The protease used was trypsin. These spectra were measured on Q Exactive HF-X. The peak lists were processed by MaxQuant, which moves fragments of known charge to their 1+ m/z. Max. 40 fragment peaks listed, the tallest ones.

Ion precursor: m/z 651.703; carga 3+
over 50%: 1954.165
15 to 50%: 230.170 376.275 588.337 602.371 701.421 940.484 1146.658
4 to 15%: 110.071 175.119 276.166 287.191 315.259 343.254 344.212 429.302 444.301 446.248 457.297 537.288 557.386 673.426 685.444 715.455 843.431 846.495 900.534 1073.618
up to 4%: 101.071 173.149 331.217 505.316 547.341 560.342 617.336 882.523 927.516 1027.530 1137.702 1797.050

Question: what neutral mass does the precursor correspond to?
1952.087 Da, i.e. (m/z − 1.00728) × 3.

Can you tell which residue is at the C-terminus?
Arginine (R)

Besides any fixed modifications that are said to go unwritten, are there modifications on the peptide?
Yes, the following: a TMT 6/10/11-plex tag on the N-terminus.

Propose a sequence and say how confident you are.
[TMT6plex]-TLLQQSLPPESQQVR
Confidence in the match: confident
Lower-ranked matches: none

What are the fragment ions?
175.119: y1
617.336: y5
843.431: y7
940.484: y8
331.217: b1
444.301: b2
557.386: b3
685.444: b4
900.534: b6
882.523: b6-H2O
101.071: immonium Q
230.170: whole tag

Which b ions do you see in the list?
b1, b2, b3, b4 and b6.